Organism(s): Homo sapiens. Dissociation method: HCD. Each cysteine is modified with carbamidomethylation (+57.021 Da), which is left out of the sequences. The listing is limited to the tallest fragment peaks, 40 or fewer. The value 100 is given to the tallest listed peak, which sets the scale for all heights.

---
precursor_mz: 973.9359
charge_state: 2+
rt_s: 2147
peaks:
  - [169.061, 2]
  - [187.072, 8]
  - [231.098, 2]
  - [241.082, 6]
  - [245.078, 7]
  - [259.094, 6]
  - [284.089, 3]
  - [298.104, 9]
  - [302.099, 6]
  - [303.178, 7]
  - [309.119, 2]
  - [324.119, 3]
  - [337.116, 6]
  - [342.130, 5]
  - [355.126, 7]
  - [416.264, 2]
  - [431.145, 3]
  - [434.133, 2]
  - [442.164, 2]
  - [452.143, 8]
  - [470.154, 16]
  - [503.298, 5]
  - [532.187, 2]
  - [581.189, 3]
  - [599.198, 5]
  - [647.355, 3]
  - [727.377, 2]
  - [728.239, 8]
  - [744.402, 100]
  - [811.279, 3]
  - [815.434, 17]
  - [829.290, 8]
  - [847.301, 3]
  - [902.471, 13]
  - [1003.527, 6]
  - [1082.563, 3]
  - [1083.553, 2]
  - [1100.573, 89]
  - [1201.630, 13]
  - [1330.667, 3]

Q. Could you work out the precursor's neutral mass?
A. The expression (m/z − 1.00728) × 2 evaluates to 1945.857 Da.

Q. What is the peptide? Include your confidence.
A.
  EGEGDEETPTSAPGSSLAGR (near certain)

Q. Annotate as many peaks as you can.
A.
b2-H2O 169.061
b2 187.072
internal-ET 231.098
internal-EE-H2O 241.082
internal-DE 245.078
internal-EE 259.094
internal-EGD-H2O 284.089
b3-H2O 298.104
internal-EGD 302.099
y3 303.178
b4-H2O 355.126
y4 416.264
internal-EGDE 431.145
b5-H2O 470.154
y5 503.298
b6-H2O 599.198
y7 647.355
y8-NH3 727.377
b7-H2O 728.239
y8 744.402
y9 815.434
b8-H2O 829.290
b8 847.301
y10 902.471
y11 1003.527
y12-H2O 1082.563
y12-NH3 1083.553
y12 1100.573
y13 1201.630
y14 1330.667

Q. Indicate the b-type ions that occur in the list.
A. b2 and b8.

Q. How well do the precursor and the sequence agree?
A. From the calculated m/z, 973.9323, an error of +3.7 ppm follows.

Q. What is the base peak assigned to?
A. You are looking at y8 at m/z 744.402, which corresponds to the last 8 residues (PGSSLAGR), charge 1+.

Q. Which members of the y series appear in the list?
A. y3, y4, y5, y7, y8, y9, y10, y11, y12, y13 and y14.